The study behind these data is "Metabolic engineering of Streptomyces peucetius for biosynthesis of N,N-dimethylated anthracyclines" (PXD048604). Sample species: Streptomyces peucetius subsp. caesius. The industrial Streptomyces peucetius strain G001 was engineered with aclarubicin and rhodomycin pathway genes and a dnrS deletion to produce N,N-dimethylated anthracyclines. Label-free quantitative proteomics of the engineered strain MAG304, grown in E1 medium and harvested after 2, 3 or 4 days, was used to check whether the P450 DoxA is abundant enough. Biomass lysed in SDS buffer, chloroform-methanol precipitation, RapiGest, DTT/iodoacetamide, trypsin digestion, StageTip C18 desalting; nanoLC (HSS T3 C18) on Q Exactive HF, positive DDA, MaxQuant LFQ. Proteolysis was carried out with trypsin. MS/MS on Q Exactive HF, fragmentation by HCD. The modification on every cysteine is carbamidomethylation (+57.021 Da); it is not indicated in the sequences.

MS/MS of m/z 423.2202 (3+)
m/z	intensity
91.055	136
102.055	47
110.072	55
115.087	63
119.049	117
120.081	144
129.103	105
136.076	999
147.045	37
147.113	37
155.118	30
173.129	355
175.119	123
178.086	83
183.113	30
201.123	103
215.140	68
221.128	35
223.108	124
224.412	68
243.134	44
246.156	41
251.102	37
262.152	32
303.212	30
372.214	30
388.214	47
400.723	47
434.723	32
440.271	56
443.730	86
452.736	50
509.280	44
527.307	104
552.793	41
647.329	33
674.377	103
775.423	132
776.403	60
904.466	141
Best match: YSLETFSHRK (0.50); YSIETFSHRK (0.50)
The I/L forms fit the peaks equally well.
Fragment assignments under the best match: y1 147.113, y2 303.212, y3 440.271, y4 527.307, y5 674.377, y6 775.423, y6 2+ 388.214, y7 904.466, y7 2+ 452.736, y8 2+ 509.280, y9 2+ 552.793, b2 251.102, y1-H2O 129.103, y7-H2O 2+ 443.730, a2 223.108, int(SL-CO) 173.129, int(SL-H2O) 183.113, int(SL) 201.123, int(LE-CO) 215.140, int(LE) 243.134, imm(E) 102.055, imm(H) 110.072, imm(F) 120.081, imm(Y) 136.076